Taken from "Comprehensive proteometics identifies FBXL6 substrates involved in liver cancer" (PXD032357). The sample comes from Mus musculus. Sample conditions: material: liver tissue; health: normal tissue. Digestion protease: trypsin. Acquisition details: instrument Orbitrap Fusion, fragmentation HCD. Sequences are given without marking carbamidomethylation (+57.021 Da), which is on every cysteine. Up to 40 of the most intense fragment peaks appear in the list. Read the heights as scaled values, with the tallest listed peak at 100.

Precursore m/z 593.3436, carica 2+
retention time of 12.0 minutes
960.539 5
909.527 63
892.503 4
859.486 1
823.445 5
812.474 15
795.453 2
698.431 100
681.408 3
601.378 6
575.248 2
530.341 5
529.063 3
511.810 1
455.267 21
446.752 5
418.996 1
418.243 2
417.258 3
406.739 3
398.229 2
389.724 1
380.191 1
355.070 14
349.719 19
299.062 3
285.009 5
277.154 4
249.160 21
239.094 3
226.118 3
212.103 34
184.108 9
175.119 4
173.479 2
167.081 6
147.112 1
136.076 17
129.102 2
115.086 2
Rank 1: YLPNPALK[+114.0429]R
Certainty: very likely, 90%
Next best: n/a
Calculated monoisotopic mass: 1184.6666 Da | Precursor mass error: +5.1 ppm | Cleavages seen: 8 of 8 | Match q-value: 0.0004 | From protein: Cytochrome P450 1A2 (Cyp1a2, P00186) | Species: Mus musculus | Residues whose order the peaks leave open: none
Annotated peaks:
* 136.076 = imm(Y)
* 175.119 = y1
* 184.108 = internal-PN-CO
* 212.103 = internal-PN
* 249.160 = a2
* 277.154 = b2
* 349.719 = y5++
* 380.191 = internal-PNPA
* 398.229 = y6-NH3++
* 406.739 = y6++
* 417.258 = y2
* 446.752 = y7-NH3++
* 455.267 = y7++
* 511.810 = y8++
* 530.341 = y3
* 601.378 = y4
* 681.408 = y5-NH3
* 698.431 = y5
* 795.453 = y6-NH3
* 812.474 = y6
* 892.503 = y7-NH3
* 909.527 = y7